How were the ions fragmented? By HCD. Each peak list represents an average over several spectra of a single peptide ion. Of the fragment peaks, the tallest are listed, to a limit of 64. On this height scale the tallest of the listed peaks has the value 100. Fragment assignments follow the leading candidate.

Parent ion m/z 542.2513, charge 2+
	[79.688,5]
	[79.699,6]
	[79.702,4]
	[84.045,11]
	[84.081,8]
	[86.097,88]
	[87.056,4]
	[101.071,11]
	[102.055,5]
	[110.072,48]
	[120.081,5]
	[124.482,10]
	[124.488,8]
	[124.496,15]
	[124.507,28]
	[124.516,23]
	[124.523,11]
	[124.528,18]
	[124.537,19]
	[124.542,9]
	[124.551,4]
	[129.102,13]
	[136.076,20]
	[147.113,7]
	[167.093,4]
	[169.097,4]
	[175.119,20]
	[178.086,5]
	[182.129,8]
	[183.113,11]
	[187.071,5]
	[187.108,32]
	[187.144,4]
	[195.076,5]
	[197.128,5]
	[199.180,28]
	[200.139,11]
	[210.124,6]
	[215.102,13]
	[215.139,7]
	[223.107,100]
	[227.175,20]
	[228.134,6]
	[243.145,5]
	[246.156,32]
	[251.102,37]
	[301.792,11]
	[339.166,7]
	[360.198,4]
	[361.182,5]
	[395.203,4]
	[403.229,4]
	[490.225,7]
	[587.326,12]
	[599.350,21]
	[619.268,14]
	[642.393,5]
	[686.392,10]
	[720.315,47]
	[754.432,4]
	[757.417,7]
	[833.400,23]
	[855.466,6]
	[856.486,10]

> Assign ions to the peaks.
175.119	y1
246.156	y2
361.182	y3
490.225	y4
619.268	y5
720.315	y6
833.400	y7
251.102	b2
223.107	a2
187.071	internal-DA
187.144	internal-IT-CO
197.128	internal-IT-H2O
215.139	internal-IT
84.045	imm. E-H2O
86.097	imm. L/I
102.055	imm. E
136.076	imm. Y

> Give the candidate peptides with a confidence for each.
SYITEEDAR
Match probability: 0.99